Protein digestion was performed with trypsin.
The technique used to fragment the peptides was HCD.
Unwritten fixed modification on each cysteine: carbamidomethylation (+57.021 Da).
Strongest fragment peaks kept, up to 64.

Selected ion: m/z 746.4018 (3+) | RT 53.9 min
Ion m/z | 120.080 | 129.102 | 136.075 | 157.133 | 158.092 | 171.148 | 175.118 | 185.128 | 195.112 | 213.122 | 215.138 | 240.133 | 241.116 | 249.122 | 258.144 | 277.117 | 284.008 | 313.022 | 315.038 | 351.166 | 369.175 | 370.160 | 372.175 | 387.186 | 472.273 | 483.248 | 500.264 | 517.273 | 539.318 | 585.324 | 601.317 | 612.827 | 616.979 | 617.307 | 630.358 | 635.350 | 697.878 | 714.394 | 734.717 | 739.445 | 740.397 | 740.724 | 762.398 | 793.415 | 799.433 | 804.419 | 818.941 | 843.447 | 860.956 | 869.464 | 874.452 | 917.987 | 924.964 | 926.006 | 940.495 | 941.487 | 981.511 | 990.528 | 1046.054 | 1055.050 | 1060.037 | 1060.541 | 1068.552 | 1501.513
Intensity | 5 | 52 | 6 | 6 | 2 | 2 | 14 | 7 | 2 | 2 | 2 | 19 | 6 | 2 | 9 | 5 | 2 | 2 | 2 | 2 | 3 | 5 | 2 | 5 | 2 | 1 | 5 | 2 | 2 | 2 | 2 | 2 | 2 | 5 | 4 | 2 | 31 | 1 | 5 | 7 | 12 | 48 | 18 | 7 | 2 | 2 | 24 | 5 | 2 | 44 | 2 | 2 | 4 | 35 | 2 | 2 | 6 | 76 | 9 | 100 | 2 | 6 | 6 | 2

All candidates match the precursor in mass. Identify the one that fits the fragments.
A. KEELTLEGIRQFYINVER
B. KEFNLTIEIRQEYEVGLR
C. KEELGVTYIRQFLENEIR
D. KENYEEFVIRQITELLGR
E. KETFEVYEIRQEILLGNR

It's A: KEELTLEGIRQFYINVER.

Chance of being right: 99%
Ions assigned: 120.080 Imm-F, 136.075 Imm-Y, 158.092 y1-NH3, 175.118 y1, 215.138 internal-LT, 240.133 b2-H2O, 241.116 b2-NH3, 258.144 b2, 369.175 b3-H2O, 370.160 b3-NH3, 372.175 internal-EEL, 387.186 b3, 472.273 a4, 483.248 b4-NH3, 500.264 b4, 517.273 y4, 585.324 b10^2, 601.317 b5, 612.827 y9^2, 630.358 y5, 697.878 y11^2, 714.394 b6, 740.397 prec-H2O^3, 740.724 prec-NH3^3, 762.398 y12^2, 793.415 y6, 804.419 b13^2, 818.941 y13^2, 843.447 b7, 860.956 b14^2, 869.464 y14^2, 917.987 b15^2, 926.006 y15^2, 940.495 y7, 981.511 y16-H2O^2, 990.528 y16^2, 1046.054 y17-H2O^2, 1055.050 y17^2, 1068.552 y8